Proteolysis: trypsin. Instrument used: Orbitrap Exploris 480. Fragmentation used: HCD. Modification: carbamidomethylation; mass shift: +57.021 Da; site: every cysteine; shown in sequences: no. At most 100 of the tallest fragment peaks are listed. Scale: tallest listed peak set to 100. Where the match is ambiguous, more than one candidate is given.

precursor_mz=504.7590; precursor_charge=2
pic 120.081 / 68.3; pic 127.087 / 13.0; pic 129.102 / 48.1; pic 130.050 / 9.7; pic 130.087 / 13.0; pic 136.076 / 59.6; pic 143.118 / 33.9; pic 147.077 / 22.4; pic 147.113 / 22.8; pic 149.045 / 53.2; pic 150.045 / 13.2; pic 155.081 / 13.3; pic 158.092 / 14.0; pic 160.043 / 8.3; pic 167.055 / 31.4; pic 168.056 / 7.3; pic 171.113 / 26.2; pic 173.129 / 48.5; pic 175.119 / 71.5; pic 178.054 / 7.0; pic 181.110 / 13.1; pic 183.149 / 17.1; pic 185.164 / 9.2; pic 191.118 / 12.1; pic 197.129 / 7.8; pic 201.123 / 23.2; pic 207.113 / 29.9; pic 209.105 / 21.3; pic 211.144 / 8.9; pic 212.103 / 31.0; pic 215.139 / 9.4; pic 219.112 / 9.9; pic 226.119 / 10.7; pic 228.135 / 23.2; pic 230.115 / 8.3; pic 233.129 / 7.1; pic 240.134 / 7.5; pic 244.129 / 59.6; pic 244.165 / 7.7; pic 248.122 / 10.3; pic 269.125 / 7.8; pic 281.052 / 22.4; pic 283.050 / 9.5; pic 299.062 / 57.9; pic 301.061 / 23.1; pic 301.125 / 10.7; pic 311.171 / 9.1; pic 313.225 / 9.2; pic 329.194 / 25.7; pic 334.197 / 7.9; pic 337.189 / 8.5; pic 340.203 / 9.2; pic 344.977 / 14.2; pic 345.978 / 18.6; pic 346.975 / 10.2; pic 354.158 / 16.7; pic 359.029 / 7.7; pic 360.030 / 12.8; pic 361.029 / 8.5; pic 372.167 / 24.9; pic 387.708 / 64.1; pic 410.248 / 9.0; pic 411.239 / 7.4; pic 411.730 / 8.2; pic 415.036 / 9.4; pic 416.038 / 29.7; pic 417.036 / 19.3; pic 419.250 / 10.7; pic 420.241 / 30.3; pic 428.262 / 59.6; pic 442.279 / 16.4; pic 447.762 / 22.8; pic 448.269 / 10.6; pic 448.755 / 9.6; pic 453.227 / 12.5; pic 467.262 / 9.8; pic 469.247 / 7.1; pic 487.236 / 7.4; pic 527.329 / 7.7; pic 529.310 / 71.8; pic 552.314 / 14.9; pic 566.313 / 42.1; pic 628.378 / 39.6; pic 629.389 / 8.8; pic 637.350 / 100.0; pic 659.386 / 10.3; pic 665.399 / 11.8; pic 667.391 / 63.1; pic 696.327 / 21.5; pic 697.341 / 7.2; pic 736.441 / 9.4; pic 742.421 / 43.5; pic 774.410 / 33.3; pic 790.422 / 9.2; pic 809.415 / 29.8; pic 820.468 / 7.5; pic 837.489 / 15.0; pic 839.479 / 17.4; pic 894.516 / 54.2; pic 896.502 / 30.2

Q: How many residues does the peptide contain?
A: 8 residues.

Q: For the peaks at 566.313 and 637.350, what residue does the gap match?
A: The residue matching the gap of 71.037 is alanine (A), residue mass 71.037.

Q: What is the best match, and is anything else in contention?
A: AYHALFMR
Conf.: secure, 99%

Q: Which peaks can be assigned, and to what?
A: {"F immonium": 120.081, "Y immonium": 136.076, "y1-NH3": 158.092, "y1": 175.119, "a2": 207.113, "b3-H2O": 354.158, "b3": 372.167, "y6++": 387.708, "y3": 453.227, "y4": 566.313, "y5": 637.350, "y6": 774.410}
Likely also present: LGPNVSIGPR (2+, m/z 505.29): b2 171.113, y3 329.194, y4 442.279, y5 529.310, y6 628.378, y7 742.421, y8 839.479, y9 896.502